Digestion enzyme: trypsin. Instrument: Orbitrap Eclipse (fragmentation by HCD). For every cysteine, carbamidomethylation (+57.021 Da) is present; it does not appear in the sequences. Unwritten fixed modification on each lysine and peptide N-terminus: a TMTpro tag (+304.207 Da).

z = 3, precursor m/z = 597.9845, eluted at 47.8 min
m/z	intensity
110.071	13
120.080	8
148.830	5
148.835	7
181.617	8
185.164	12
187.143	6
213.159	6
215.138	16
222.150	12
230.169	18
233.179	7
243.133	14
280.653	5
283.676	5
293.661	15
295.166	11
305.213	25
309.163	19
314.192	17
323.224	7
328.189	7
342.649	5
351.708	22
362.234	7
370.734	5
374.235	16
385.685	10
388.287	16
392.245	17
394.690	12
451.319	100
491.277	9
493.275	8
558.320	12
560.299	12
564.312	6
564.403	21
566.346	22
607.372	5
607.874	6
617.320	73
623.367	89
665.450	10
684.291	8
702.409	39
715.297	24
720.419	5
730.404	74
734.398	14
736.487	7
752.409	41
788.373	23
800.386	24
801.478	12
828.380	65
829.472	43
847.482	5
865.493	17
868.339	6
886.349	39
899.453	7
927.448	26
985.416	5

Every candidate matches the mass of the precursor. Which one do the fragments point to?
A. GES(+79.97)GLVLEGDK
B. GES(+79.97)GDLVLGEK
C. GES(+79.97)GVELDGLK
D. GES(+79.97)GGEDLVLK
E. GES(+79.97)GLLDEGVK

A
The number of matched b and y ions is 11 for A, 4 for B, 5 for C, 5 for D and 5 for E.

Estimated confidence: high
Peak annotations:
- 451.319: y1
- 566.346: y2
- 283.676: y2(2+)
- 623.367: y3
- 752.409: y4
- 865.493: y5
- 362.234: b1
- 491.277: b2
- 715.297: b4
- 828.380: b5
- 927.448: b6
- 734.398: y4-H2O
- 847.482: y5-H2O
- 560.299: b3-H3PO4
- 617.320: b4-H3PO4
- 730.404: b5-H3PO4
- 829.472: b6-H3PO4
- 800.386: a5
- 899.453: a6
- 185.164: internal LV-CO
- 213.159: internal LV
- 215.138: internal LE-CO
- 243.133: internal LE
- 305.213: tag ion